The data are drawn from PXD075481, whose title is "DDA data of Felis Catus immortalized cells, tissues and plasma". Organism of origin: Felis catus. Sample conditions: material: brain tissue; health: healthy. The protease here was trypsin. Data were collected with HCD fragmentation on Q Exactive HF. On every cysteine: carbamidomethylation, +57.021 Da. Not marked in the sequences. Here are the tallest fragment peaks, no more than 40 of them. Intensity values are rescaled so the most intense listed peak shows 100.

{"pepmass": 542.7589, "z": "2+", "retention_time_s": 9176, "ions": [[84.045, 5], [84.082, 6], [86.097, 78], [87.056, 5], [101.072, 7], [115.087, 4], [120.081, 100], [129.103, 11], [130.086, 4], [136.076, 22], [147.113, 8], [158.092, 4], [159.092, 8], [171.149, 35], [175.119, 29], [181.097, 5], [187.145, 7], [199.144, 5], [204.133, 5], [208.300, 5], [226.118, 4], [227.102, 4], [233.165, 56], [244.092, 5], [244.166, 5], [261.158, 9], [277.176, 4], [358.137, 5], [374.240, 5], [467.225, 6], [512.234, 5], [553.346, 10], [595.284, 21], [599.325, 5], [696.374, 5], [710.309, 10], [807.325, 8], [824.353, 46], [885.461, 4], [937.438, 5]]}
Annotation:
175.12 y1 +R
467.23 y3 +YE
595.28 y4 +Q
710.31 y5 +D
824.35 y6 +N
937.44 y7 +I
261.16 b2 +FI
158.09 y1-NH3
807.33 y6-NH3
233.17 a2
244.09 internal DQ
358.14 internal NDQ
84.05 imm. E-H2O
86.10 imm. L/I
87.06 imm. N
101.07 imm. Q
120.08 imm. F
136.08 imm. Y
Likeliest peptide: FINDQYER
Certainty: 99%
Modifications: none
Molecular formula: C48H69N13O16
Share of listed intensity explained: 73%
Bond coverage: 6 of 7
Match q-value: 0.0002
Protein match: Septin-type G domain-containing protein (SEPTIN9, A0ABI8A1R4)